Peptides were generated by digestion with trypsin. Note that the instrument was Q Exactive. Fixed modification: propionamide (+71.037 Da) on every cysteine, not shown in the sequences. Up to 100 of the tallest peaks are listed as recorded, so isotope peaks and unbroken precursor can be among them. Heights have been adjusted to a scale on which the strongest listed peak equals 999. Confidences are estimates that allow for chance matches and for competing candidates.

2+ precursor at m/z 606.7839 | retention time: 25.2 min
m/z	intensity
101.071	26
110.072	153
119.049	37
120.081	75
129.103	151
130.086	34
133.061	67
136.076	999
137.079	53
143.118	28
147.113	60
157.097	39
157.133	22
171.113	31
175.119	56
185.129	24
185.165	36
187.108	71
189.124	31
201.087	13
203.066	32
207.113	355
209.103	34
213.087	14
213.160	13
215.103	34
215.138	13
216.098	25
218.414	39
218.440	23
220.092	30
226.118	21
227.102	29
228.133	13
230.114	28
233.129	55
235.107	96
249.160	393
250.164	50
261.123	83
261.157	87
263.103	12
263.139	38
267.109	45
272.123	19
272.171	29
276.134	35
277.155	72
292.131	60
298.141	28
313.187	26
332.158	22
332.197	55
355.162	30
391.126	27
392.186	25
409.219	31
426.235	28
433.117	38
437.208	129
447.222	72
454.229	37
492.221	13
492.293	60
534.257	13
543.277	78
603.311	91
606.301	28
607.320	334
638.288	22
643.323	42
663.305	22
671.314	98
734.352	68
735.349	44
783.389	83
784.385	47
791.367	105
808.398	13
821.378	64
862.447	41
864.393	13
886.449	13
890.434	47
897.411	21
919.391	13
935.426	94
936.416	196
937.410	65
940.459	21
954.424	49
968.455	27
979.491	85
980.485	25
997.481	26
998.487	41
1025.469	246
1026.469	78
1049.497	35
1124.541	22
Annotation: 147.113 y(1) +K, 261.157 y(2) +N, 332.197 y(3) +A, 447.222 y(4) +D, 603.311 y(6) +GV, 734.352 y(7) +M, 821.378 y(8) +S, 936.416 y(9) +D, 1049.497 y(10) +L, 277.155 b(2) +YL, 392.186 b(3) +D, 129.103 y(1)-18, 130.086 y(1)-17, 919.391 y(9)-17, 249.160 a(2), 272.123 internal-GVD, 391.126 internal-DSMG, 136.076 imm. Y, 137.079 imm. Y iso1, 250.164 a(2) iso1, 735.349 y(7) iso1
Proposed sequence: YLDSMGVDANK (0.99)
Elemental formula: C51H81N13O19S; Calculated mass: 1211.5492 Da; Intensity explained: 39%; Bond coverage: 9 of 10; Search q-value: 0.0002; Order taken from the database: G6-V7